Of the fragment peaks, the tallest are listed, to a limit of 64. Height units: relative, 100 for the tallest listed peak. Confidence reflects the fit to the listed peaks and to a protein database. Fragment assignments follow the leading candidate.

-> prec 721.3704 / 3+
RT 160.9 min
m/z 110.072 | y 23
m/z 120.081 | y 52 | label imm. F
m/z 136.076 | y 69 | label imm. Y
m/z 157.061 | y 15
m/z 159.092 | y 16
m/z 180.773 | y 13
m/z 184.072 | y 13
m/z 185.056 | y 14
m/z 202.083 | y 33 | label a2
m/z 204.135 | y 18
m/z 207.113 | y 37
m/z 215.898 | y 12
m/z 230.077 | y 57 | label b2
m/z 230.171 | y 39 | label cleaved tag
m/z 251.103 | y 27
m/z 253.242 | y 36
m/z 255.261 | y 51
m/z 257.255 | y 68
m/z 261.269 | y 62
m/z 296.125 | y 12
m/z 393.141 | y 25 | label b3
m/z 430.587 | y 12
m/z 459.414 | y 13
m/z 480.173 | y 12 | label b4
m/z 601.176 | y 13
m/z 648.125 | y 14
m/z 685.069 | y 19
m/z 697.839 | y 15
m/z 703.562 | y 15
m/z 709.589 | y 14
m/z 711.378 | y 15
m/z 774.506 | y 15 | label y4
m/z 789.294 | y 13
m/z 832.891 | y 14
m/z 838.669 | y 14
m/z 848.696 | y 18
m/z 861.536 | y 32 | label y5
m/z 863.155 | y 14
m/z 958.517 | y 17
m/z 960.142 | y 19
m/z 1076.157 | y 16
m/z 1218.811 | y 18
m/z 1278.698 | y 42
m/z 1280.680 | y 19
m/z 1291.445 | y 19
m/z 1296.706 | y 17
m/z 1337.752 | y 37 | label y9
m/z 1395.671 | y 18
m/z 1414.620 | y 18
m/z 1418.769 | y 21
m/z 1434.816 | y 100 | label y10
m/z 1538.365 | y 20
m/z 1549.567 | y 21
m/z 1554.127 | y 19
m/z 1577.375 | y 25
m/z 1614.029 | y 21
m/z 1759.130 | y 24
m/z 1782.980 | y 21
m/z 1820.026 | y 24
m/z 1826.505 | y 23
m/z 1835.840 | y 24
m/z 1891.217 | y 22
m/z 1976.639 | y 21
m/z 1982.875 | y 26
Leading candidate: NDYSFTPSEFLSLEK(tmt)R 85%
Modifications: a TMT 6/10/11-plex tag on K15; Chemical formula: C95[13C]4H149N22[15N]O31; Theoretical neutral mass: 2161.0894 Da; Explained intensity: 29%; Cleavages seen: 7 of 15; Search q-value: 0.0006; Protein's organism: Mytilus galloprovincialis; Measured neutral mass: 2161.089 Da; Stretches of unproven order: N1-D2, F5-T6, S8-L11, L13-R16

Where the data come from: In terms of species, the sample is from Mytilus galloprovincialis. Experimental condition: run type: fraction series; material: gills; mixed conditions: control, solvent control (acetone) and TDCPP 10 µg/L at 7 and 28 days; extract: high pH reversed-phase peptide fraction; fraction: fraction 4. enzyme=trypsin. MS instrument: LTQ Orbitrap Elite.